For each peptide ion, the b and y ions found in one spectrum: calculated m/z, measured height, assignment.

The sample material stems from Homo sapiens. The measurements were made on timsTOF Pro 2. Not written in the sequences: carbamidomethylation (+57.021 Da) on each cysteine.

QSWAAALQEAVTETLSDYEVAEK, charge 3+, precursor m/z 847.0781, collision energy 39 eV
	mz:216.0979 ab:85 b2
	mz:347.1925 ab:73 y3
	mz:446.2609 ab:17 y4
	mz:544.2514 ab:88 b5
	mz:615.2885 ab:69 b6
	mz:728.3726 ab:69 b7
	mz:738.3668 ab:53 y6
	mz:853.3938 ab:63 y7
	mz:940.4258 ab:100 y8
	mz:1053.5099 ab:41 y9
	mz:1056.5109 ab:39 b10
	mz:1154.5576 ab:17 y10
	mz:1155.5793 ab:37 b11
	mz:1256.6270 ab:51 b12
	mz:1384.6478 ab:44 y12
	mz:1385.6696 ab:22 b13
	mz:1486.7173 ab:20 b14

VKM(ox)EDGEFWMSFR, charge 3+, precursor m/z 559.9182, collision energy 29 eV
	mz:322.1874 ab:48 y2
	mz:409.2194 ab:48 y3
	mz:540.2599 ab:100 y4
	mz:569.7473 ab:18 b9 2+
	mz:619.2756 ab:37 b5
	mz:873.4076 ab:54 y6
	mz:952.4081 ab:15 b8

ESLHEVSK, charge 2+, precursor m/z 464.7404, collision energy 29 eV
	mz:330.1660 ab:23 b3
	mz:333.2133 ab:21 y3
	mz:462.2558 ab:54 y4
	mz:467.2249 ab:67 b4
	mz:596.2675 ab:18 b5
	mz:599.3148 ab:100 y5
	mz:695.3359 ab:65 b6
	mz:799.4308 ab:44 y7

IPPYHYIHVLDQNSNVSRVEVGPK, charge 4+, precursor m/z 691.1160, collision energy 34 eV
	mz:301.1870 ab:61 y3
	mz:400.2554 ab:49 y4
	mz:436.2534 ab:62 y8 2+
	mz:485.7876 ab:52 y9 2+
	mz:529.2980 ab:17 y5
	mz:560.8005 ab:78 b9 2+
	mz:586.3251 ab:49 y11 2+
	mz:643.3466 ab:53 y12 2+
	mz:707.3759 ab:12 y13 2+
	mz:764.8893 ab:32 y14 2+
	mz:771.3824 ab:58 b6
	mz:784.4676 ab:30 y7
	mz:821.4314 ab:100 y15 2+
	mz:870.9656 ab:23 y16 2+
	mz:884.4665 ab:50 b7
	mz:939.4951 ab:61 y17 2+
	mz:945.9785 ab:11 b16 2+
	mz:996.0370 ab:69 y18 2+
	mz:1077.5687 ab:79 y19 2+
	mz:1120.5939 ab:53 b9
	mz:1276.1562 ab:23 y22 2+
	mz:1285.6859 ab:34 y12

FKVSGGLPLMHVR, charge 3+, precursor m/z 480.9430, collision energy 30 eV
	mz:274.1874 ab:45 y2
	mz:276.1707 ab:30 b2
	mz:375.2391 ab:11 b3
	mz:376.7154 ab:56 y6 2+
	mz:411.2463 ab:19 y3
	mz:450.2711 ab:11 b9 2+
	mz:542.2867 ab:77 y4
	mz:576.3140 ab:17 b6
	mz:655.3708 ab:100 y5
	mz:689.3981 ab:32 b7
	mz:752.4236 ab:87 y6
	mz:786.4509 ab:11 b8
	mz:865.5076 ab:26 y7
	mz:899.5349 ab:11 b9
	mz:922.5291 ab:6 y8
	mz:979.5506 ab:11 y9
	mz:1066.5826 ab:11 y10

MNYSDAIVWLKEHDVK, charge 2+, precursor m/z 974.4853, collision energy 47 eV
	mz:246.0907 ab:100 b2
	mz:246.1812 ab:85 y2
	mz:361.2082 ab:16 y3
	mz:409.1540 ab:84 b3
	mz:496.1860 ab:35 b4
	mz:498.2671 ab:43 y4
	mz:611.2130 ab:19 b5
	mz:627.3097 ab:41 y5
	mz:682.2501 ab:46 b6
	mz:755.4046 ab:34 y6
	mz:795.3342 ab:69 b7
	mz:868.4887 ab:60 y7
	mz:894.4026 ab:43 b8
	mz:1054.5680 ab:65 y8
	mz:1153.6365 ab:15 y9
	mz:1193.5659 ab:38 b10
	mz:1266.7205 ab:15 y10
	mz:1337.7576 ab:31 y11
	mz:1450.7035 ab:19 b12
	mz:1452.7845 ab:40 y12
	mz:1539.8165 ab:16 y13
	mz:1587.7625 ab:37 b13

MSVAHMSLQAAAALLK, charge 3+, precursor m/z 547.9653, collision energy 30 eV
	mz:260.1969 ab:38 y2
	mz:372.6620 ab:41 b7 2+
	mz:373.2809 ab:16 y3
	mz:429.2040 ab:18 b8 2+
	mz:444.3181 ab:57 y4
	mz:493.2333 ab:100 b9 2+
	mz:515.3552 ab:36 y5
	mz:526.2442 ab:64 b5
	mz:564.2704 ab:42 b11 2+
	mz:586.3923 ab:48 y6
	mz:627.3553 ab:33 y12 2+
	mz:657.2847 ab:79 b6
	mz:657.4294 ab:58 y7
	mz:662.8739 ab:41 y13 2+
	mz:744.3168 ab:7 b7
	mz:755.9241 ab:38 y15 2+
	mz:785.4880 ab:17 y8
	mz:857.4008 ab:27 b8
	mz:985.6041 ab:36 y10
	mz:1056.4965 ab:32 b10
	mz:1116.6445 ab:20 y11
	mz:1324.7406 ab:30 y13